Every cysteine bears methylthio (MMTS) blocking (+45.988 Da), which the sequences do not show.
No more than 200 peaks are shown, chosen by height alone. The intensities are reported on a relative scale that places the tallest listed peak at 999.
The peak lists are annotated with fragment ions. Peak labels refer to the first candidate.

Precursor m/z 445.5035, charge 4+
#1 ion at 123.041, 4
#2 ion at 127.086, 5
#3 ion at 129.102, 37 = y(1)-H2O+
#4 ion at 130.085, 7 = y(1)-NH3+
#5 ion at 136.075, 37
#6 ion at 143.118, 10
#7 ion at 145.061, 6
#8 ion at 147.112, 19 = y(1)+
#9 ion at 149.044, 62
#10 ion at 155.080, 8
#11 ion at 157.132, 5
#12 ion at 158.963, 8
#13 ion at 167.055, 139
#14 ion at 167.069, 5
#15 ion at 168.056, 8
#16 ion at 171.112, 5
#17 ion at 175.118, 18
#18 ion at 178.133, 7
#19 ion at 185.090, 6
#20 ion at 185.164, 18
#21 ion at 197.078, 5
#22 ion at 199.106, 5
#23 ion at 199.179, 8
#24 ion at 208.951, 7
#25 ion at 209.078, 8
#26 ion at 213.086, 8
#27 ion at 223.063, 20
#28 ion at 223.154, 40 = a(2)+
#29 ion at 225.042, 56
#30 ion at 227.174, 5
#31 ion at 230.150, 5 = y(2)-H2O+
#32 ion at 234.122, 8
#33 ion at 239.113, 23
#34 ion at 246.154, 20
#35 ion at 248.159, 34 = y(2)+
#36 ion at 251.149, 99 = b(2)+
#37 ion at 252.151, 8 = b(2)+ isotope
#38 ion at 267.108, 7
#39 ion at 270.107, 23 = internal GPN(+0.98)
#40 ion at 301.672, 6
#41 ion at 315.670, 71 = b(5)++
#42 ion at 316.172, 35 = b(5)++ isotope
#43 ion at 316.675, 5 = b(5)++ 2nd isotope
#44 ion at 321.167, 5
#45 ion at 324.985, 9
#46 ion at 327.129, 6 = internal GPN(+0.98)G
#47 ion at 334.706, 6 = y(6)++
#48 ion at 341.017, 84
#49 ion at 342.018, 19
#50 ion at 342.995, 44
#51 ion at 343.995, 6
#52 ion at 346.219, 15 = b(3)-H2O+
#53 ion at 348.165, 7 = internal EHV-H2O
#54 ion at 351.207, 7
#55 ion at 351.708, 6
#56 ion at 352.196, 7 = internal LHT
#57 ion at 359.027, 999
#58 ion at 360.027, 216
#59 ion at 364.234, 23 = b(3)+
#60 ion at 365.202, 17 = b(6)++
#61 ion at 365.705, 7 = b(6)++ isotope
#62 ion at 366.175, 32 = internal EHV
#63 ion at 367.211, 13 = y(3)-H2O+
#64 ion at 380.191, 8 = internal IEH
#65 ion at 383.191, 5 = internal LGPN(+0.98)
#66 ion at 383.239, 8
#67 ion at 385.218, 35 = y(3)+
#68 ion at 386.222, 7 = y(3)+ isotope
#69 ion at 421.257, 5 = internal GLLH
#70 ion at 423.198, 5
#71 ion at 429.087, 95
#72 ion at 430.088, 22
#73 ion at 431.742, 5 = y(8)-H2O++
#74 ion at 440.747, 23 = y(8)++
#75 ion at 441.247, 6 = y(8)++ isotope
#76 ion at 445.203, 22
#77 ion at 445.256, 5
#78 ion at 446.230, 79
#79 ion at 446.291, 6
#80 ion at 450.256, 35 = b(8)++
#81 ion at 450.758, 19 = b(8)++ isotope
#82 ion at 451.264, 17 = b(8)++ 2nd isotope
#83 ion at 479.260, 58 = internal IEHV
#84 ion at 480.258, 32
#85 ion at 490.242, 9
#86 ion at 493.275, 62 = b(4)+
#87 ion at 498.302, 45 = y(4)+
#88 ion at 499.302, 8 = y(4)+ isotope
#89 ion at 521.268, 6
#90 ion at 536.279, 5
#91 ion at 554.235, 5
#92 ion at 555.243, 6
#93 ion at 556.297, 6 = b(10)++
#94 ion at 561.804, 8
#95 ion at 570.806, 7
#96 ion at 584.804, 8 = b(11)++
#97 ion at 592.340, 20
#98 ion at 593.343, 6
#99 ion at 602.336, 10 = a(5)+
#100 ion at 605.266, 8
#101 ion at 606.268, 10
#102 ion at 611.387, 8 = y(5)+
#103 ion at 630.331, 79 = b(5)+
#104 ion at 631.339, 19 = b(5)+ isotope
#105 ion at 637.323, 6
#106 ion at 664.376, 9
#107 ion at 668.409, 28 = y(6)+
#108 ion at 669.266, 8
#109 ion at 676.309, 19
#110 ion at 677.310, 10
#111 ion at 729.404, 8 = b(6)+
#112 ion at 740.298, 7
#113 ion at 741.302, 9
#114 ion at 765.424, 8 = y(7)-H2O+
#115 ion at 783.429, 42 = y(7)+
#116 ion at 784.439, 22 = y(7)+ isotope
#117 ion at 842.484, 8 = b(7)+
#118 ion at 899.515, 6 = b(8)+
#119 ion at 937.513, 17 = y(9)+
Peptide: HLIEHVLGPN(+0.98)GLLHTK
Certainty: high, 98%
Lower-ranked matches: none in contention
Modifications: deamidation on N10 | Mass error: +0.6 ppm | Share of listed intensity explained: 32% | Bond coverage: 14 of 15 | From protein: Metal resistance protein YCF1 (YCF1, P39109) | Location: 790-805 | Taxon: Saccharomyces cerevisiae | Neutral mass: 1777.985 Da | Residues the ladder does not order: H1-L2

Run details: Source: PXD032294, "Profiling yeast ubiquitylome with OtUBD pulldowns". The biological source of the sample is Saccharomyces cerevisiae. The sample: material: whole cell lysate, affinity pulldown eluate; medium: YPD; time: mid-exponential phase. The peptides come from proteins digested with trypsin. MS/MS acquired on Q Exactive.